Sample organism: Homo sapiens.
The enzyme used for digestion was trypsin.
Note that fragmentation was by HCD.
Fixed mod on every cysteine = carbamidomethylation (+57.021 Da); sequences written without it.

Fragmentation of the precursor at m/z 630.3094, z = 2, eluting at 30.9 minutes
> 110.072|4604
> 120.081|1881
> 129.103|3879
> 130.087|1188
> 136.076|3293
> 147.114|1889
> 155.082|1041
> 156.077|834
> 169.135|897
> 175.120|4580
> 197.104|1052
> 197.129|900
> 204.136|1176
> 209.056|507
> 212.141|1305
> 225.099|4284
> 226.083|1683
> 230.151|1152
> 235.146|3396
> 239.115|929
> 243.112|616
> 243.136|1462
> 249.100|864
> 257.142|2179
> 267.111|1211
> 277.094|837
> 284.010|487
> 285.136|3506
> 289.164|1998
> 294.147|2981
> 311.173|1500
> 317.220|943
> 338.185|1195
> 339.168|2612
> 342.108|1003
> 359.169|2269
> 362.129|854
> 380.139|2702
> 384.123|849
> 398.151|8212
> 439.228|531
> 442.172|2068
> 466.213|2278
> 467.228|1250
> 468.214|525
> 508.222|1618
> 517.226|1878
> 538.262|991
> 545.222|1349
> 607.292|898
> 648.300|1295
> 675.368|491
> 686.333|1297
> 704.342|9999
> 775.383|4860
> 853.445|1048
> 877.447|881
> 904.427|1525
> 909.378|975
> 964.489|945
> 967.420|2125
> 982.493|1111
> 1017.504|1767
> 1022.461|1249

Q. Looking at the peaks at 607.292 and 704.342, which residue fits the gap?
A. Subtraction gives 97.050, which matches the residue mass of proline (P) (97.053).

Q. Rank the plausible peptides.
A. QNLEAPVMSDR
Probability correct: 99%
Runners-up: -

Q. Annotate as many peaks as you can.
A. y6+ (704.34); y7+ (775.38); y1+ (175.12); b2-H2O+ (225.10); b3-NH3+ (339.17); y3-H2O+ (359.17); y9+ (1017.50); b2-NH3+ (226.08); y4+ (508.22); y8+ (904.43); y6-H2O+ (686.33); b4-H2O+ (467.23); b3-H2O+ (338.19); b5-H2O+ (538.26); y5+ (607.29); b2+ (243.11); b4-NH3+ (468.21)

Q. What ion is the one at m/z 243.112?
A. You are looking at b2+ at m/z 243.112, which corresponds to the first 2 residues (QN), charge 1+.